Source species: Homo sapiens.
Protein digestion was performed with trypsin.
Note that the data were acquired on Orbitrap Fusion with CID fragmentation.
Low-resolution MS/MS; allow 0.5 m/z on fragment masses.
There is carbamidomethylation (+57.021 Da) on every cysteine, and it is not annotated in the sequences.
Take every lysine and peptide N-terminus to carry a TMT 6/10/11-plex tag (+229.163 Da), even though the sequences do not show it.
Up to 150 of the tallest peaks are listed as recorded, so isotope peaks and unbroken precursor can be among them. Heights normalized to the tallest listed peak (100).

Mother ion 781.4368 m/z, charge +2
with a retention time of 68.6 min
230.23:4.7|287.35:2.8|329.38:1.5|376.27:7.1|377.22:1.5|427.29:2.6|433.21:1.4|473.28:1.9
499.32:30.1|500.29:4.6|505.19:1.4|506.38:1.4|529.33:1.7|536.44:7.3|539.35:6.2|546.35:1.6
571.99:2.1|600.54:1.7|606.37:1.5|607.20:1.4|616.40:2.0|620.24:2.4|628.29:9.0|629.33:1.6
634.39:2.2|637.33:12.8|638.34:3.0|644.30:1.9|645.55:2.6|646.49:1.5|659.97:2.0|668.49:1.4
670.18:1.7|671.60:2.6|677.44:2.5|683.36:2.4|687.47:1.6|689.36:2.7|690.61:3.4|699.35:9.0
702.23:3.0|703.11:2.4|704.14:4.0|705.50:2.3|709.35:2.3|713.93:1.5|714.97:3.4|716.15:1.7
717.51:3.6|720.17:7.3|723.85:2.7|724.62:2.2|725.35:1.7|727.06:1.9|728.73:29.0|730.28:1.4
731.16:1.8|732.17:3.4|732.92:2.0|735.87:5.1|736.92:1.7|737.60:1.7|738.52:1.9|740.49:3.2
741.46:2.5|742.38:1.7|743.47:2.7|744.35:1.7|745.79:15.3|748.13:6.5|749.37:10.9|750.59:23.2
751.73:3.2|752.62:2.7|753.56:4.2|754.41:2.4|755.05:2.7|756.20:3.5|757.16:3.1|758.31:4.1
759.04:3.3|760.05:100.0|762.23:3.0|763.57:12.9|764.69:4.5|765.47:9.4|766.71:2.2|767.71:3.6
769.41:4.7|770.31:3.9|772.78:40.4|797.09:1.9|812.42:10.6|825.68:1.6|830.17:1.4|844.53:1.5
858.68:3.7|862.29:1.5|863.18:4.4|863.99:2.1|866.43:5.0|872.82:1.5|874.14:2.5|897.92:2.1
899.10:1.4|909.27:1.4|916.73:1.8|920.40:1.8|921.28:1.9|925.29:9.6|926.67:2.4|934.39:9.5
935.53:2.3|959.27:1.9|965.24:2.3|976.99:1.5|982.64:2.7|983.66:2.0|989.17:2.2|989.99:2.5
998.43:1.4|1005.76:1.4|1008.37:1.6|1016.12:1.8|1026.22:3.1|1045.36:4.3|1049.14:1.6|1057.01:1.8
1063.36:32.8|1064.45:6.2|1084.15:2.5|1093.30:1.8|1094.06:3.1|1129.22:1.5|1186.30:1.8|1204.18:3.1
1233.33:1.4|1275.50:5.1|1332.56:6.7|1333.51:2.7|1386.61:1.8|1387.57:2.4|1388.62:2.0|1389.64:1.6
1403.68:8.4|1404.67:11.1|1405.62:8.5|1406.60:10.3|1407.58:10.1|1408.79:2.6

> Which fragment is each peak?
376.27 is y1 +K; 536.44 is y2 +C; 637.33 is y3 +T; 750.59 is y4 +L; 934.39 is y6 +AL; 1063.36 is y7 +E; 287.35 is b1 +G; 499.32 is b3 +PD; 628.29 is b4 +E; 699.35 is b5 +A; 812.42 is b6 +L; 925.29 is b7 +L; 772.78 is prec-H2O(2+); 377.22 is y1 13C; 500.29 is b3 13C; 629.33 is b4 13C; 751.73 is y4 13C; 935.53 is y6 13C; 1064.45 is y7 13C

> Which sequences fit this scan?
GPDEALLTCK
Confidence: 99%

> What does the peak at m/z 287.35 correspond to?
m/z 287.35: b1, the first residue (G), charge 1+.